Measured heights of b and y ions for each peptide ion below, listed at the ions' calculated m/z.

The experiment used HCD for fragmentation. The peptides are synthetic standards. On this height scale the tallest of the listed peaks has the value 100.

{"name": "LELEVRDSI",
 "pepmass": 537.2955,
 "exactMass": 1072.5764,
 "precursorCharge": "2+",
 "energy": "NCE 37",
 "mz_values": [132.1019,219.1339,243.1339,356.2180,490.2620,589.3304,718.3730,831.4570,855.4570,942.4891,960.4996],
 "intensity_values": [4,3,66,2,12,65,65,100,2,10,31],
 "ann": ["y1+","y2+","b2+","b3+","y4+","y5+","y6+","y7+","b7+","b8+","y8+"]}

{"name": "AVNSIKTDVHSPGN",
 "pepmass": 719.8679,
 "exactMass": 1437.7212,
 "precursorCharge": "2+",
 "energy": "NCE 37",
 "mz_values": [133.0608,171.1128,190.0822,285.1557,287.1350,372.1878,374.1670,477.7356,485.2718,511.2259,533.2880,576.8040,577.7936,610.2944,634.8151,714.4145,725.3213,826.3690,829.4414,928.5098,954.4639,1065.5687,1067.5480,1152.6007,1154.5801,1268.6229],
 "intensity_values": [9,22,16,17,100,24,29,2,4,9,6,4,1,4,2,3,2,5,15,13,10,6,2,7,1,1],
 "ann": ["y1+","b2+","y2+","b3+","y3+","b4+","y4+","y9++","b5+","y5+","b10++","b11++","y11++","y6+","y12++","b7+","y7+","y8+","b8+","b9+","y9+","b10+","y10+","b11+","y11+","y12+"]}

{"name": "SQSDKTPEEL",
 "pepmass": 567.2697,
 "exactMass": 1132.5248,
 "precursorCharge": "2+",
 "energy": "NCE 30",
 "mz_values": [132.1019,216.0979,261.1445,303.1299,487.2399,546.2518,588.2875,647.2995,716.3825,831.4094,873.3948,918.4415,1002.4374],
 "intensity_values": [100,54,19,4,91,19,19,72,15,34,82,60,54],
 "ann": ["y1+","b2+","y2+","b3+","y4+","b5+","y5+","b6+","y6+","y7+","b8+","y8+","b9+"]}